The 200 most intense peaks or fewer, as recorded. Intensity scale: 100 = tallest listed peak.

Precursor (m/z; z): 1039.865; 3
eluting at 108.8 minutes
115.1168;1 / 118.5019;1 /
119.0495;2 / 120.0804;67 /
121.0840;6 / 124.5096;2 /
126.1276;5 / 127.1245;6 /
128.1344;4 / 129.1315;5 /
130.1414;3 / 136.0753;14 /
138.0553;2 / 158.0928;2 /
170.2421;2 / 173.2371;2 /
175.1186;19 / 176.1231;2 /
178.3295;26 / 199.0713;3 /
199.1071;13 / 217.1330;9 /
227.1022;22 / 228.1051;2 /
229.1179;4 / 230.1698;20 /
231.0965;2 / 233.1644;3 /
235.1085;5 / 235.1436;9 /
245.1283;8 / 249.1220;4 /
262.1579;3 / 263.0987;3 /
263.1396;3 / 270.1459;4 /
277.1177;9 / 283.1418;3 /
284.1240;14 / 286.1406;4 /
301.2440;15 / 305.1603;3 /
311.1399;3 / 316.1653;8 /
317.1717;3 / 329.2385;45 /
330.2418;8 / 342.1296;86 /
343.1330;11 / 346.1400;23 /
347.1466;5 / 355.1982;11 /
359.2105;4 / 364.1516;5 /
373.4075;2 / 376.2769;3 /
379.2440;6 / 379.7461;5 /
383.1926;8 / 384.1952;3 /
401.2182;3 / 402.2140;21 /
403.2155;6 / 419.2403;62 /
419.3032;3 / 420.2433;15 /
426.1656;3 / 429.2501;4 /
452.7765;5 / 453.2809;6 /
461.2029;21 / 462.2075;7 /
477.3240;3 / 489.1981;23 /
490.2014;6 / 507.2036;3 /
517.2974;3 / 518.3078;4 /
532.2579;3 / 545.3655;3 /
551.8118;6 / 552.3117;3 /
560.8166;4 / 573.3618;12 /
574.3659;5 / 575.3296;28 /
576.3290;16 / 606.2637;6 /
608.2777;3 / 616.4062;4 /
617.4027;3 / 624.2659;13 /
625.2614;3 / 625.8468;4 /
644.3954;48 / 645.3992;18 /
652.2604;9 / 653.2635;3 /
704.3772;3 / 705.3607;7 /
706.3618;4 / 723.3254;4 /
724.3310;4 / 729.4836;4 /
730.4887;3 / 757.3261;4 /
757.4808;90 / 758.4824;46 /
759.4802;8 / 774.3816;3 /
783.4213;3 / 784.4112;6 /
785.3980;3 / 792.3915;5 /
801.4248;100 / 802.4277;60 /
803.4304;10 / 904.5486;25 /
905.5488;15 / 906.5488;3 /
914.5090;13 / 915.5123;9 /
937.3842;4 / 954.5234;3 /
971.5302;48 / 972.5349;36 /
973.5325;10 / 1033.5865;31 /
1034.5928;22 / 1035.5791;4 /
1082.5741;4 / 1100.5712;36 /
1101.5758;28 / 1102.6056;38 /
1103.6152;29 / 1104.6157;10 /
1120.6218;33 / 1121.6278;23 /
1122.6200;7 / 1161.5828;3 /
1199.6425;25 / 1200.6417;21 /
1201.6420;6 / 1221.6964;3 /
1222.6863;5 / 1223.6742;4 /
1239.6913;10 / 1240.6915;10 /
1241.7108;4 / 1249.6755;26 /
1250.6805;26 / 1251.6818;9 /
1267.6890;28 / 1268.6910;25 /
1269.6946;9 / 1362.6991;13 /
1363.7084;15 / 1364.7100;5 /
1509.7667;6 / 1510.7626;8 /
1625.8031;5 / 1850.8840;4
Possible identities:
- (tmt)-VPFALFESFPEDFYVEGLPEGVPFR, 99%
Mods: a TMT 6/10/11-plex tag on the N-terminus
Calculated monoisotopic mass: 3116.5738 Da
Intensity explained: 88%
Bond coverage: 20 of 24
Protein: General transcription factor II-I (GTF2I, P78347)
Residues: 757-781
Residues whose order the peaks leave open: P2-F3, P10-D12, P23-F24
Assignments: 120.0804 -> immonium F, 121.0840 -> immonium F M+1, 126.1276 -> tag reporter, 127.1245 -> tag reporter, 128.1344 -> tag reporter, 129.1315 -> tag reporter, 130.1414 -> tag reporter, 136.0753 -> immonium Y, 158.0928 -> y1-17, 175.1186 -> y1, 176.1231 -> y1 M+1, 199.1071 -> internal PE-28, 217.1330 -> internal PF-28, 227.1022 -> internal PE, 228.1051 -> internal PE M+1, 229.1179 -> internal VE, 230.1698 -> intact tag, 235.1085 -> internal SF, 235.1436 -> internal YV-28, 245.1283 -> internal PF, 249.1220 -> internal FE-28, 263.1396 -> internal YV, 277.1177 -> internal FE, 283.1418 -> internal FY-28, 284.1240 -> internal PEG, 286.1406 -> internal VEG, 301.2440 -> a1, 305.1603 -> y2-17, 311.1399 -> internal FY, 316.1653 -> internal PFA, 317.1717 -> internal PFA M+1, 329.2385 -> b1, 330.2418 -> b1 M+1, 342.1296 -> internal PED, 343.1330 -> internal PED M+1, 346.1400 -> internal FES-18, 347.1466 -> internal FES-18 M+1, 364.1516 -> internal FES, 383.1926 -> internal PEGV, 384.1952 -> internal PEGV M+1, 401.2182 -> y7^2+, 402.2140 -> y3-17, 403.2155 -> y3-17 M+1, 419.2403 -> y3, 420.2433 -> y3 M+1, 426.1656 -> internal DFY, 429.2501 -> internal PFAL, 461.2029 -> internal ESFP, 462.2075 -> internal ESFP M+1, 489.1981 -> internal FPED, 490.2014 -> internal FPED M+1, 518.3078 -> y4, 545.3655 -> a3, 573.3618 -> b3, 574.3659 -> b3 M+1, 575.3296 -> y5, 576.3290 -> y5 M+1, 644.3954 -> b4, 645.3992 -> b4 M+1, 652.2604 -> internal PEDFY, 653.2635 -> internal PEDFY M+1, 704.3772 -> y6, 705.3607 -> internal PFALFE, 706.3618 -> internal PFALFE M+1, 729.4836 -> a5, 730.4887 -> a5 M+1, 757.4808 -> b5, 758.4824 -> b5 M+1, 759.4802 -> b5 M+2, 783.4213 -> y7-18, 801.4248 -> y7, 802.4277 -> y7 M+1, 803.4304 -> y7 M+2, 904.5486 -> b6, 905.5488 -> b6 M+1, 906.5488 -> b6 M+2, 914.5090 -> y8, 915.5123 -> y8 M+1, 971.5302 -> y9, 972.5349 -> y9 M+1, 973.5325 -> y9 M+2, 1033.5865 -> b7, 1034.5928 -> b7 M+1, 1100.5712 -> y10, 1101.5758 -> y10 M+1, 1102.6056 -> b8-18, 1103.6152 -> b8-18 M+1, 1104.6157 -> b8-18 M+2, 1120.6218 -> b8, 1121.6278 -> b8 M+1, 1199.6425 -> y11, 1200.6417 -> y11 M+1, 1201.6420 -> y11 M+2, 1239.6913 -> a9, 1240.6915 -> a9 M+1, 1249.6755 -> b9-18, 1250.6805 -> b9-18 M+1, 1251.6818 -> b9-18 M+2, 1267.6890 -> b9, 1268.6910 -> b9 M+1, 1269.6946 -> b9 M+2, 1362.6991 -> y12, 1363.7084 -> y12 M+1, 1364.7100 -> y12 M+2, 1509.7667 -> y13, 1510.7626 -> y13 M+1, 1850.8840 -> y16

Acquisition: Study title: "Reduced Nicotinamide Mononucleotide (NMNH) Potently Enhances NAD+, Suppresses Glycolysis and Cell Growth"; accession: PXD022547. Derived from Homo sapiens. Recorded for this sample: material: cultured cells. Proteins were subjected to digestion with trypsin. Measured on Orbitrap Fusion Lumos (HCD).